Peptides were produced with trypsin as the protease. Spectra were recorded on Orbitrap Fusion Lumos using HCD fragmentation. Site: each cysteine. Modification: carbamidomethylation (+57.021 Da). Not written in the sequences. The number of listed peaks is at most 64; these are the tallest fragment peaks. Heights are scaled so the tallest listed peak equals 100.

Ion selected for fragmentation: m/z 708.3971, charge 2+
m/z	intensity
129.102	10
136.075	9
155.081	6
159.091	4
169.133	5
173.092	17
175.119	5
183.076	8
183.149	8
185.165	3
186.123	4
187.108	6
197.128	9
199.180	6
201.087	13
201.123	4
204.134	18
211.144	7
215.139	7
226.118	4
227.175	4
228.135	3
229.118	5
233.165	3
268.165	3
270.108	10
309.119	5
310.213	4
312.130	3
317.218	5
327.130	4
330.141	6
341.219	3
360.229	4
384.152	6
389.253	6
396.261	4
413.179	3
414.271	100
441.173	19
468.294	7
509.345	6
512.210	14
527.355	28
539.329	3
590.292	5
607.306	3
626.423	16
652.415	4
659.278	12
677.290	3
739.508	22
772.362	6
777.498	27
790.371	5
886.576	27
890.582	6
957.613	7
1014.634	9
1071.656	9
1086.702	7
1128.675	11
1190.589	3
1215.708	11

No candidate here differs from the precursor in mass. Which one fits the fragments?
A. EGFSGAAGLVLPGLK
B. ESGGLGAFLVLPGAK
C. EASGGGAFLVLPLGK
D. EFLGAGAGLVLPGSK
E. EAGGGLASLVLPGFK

It's C: EASGGGAFLVLPLGK. The b and y ion matches total 7 for A, 0 for B, 15 for C, 0 for D and 2 for E.

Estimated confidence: firm, 99%
Fragment ions: {"y1-H2O": 129.102, "a2": 173.092, "b2-H2O": 183.076, "int. LP-CO": 183.149, "y2-H2O": 186.123, "y2-NH3": 187.108, "b2": 201.087, "y2": 204.134, "int. LP": 211.144, "int. PLG": 268.165, "b3-H2O": 270.108, "int. VLP": 310.213, "y3": 317.218, "b4-H2O": 327.130, "int. FLV": 360.229, "b5-H2O": 384.152, "y4-H2O": 396.261, "y4": 414.271, "b6-H2O": 441.173, "b7-H2O": 512.210, "y5": 527.355, "y6": 626.423, "b8-H2O": 659.278, "b8": 677.290, "y7": 739.508, "b9-H2O": 772.362, "b9": 790.371, "y8": 886.576, "y9": 957.613, "y10": 1014.634, "y11": 1071.656, "y12": 1128.675, "y13": 1215.708}